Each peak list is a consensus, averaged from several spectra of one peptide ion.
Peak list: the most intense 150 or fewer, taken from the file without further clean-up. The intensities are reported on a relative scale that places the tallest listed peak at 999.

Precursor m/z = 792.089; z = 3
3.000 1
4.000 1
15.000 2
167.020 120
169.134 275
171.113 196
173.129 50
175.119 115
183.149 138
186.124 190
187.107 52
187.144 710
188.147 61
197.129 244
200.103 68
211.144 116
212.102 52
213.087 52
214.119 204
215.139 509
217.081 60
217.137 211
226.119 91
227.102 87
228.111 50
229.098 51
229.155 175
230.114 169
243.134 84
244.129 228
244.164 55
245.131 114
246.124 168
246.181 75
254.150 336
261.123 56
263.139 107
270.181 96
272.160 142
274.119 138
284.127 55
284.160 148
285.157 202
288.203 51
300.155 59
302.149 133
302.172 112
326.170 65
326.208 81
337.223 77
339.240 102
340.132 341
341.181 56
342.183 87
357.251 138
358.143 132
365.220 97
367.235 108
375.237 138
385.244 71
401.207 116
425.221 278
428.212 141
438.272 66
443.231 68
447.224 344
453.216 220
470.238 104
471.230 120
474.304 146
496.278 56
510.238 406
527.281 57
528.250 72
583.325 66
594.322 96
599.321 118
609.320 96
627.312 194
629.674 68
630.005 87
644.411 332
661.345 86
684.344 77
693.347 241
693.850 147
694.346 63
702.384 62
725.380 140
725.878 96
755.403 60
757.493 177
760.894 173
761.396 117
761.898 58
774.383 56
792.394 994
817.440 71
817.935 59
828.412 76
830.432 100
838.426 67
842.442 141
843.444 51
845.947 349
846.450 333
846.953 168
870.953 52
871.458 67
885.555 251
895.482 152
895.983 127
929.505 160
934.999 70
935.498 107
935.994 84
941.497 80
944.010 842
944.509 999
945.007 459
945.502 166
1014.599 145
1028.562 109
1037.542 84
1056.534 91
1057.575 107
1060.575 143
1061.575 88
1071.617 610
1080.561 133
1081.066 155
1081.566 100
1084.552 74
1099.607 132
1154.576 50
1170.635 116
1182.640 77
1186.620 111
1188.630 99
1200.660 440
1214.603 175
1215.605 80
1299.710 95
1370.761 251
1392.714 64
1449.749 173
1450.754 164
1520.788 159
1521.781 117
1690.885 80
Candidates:
1. TISWPVGLAGGFQGSLTGRENVK - 99%
Elemental formula: C106H168N30O32
Share of listed intensity explained: 41%
Bond coverage: 13 of 22
What each peak is:
- 187.144: a2
- 188.147: a2 M+1
- 197.129: b2-18
- 215.139: b2
- 229.155: y2-17
- 246.181: y2
- 254.150: int(PVG)
- 270.181: int(VGL)
- 272.160: int(LTG)
- 284.160: b3-18
- 302.172: b3
- 367.235: int(PVGL)
- 438.272: int(PVGLA)
- 470.238: b4-18
- 702.384: y6
- 725.380: y14^2+
- 725.878: y14^2+ M+1
- 760.894: y15^2+
- 761.396: y15^2+ M+1
- 761.898: y15^2+ M+2
- 817.440: y16^2+
- 817.935: y16^2+ M+1
- 845.947: y17^2+
- 846.450: y17^2+ M+1
- 846.953: y17^2+ M+2
- 895.482: y18^2+
- 895.983: y18^2+ M+1
- 934.999: b19-17^2+
- 935.498: y19-17^2+
- 935.994: y19-17^2+ M+1
- 944.010: y19^2+
- 944.509: y19^2+ M+1
- 945.007: y19^2+ M+2
- 945.502: y19^2+ M+3
- 1056.534: b21-17^2+
- 1060.575: y10
- 1061.575: y10 M+1
- 1080.561: y21^2+
- 1081.066: y21^2+ M+1
- 1081.566: y21^2+ M+2
- 1170.635: y11-18
- 1186.620: b12
- 1188.630: y11
- 1392.714: y13
- 1449.749: y14
- 1450.754: y14 M+1
- 1520.788: y15
- 1521.781: y15 M+1
- 1690.885: y17

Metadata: The analysed material came from Escherichia coli. Precursor fragmentation: HCD.